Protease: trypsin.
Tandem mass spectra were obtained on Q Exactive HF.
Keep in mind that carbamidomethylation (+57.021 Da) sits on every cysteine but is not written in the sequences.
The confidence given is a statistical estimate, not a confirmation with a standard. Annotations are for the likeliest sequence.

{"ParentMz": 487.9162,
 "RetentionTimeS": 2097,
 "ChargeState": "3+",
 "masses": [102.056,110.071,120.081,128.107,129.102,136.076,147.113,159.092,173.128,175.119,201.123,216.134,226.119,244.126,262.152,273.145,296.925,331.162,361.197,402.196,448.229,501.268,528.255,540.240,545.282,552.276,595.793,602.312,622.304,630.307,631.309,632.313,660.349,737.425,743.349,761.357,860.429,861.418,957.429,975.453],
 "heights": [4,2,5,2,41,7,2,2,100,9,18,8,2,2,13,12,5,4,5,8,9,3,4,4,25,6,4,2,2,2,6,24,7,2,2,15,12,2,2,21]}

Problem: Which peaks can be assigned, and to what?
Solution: 175.119: y1 | 361.197: y2 | 448.229: y3 | 545.282: y4 | 273.145: y4++ | 632.313: y5 | 761.357: y6 | 860.429: y7 | 975.453: y8 | 552.276: y9++ | 595.793: y10++ | 631.309: y11++ | 201.123: b2 | 602.312: b6 | 528.255: y4-NH3 | 743.349: y6-H2O | 622.304: y11-H2O++ | 173.128: a2 | 216.134: int(SK) | 244.126: int(KD) | 331.162: int(SKD) | 402.196: int(ASKD) | 102.056: immonium E | 159.092: immonium W

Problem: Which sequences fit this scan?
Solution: SLASKDVESPSWR - confident

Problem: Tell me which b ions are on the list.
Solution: b2 and b6.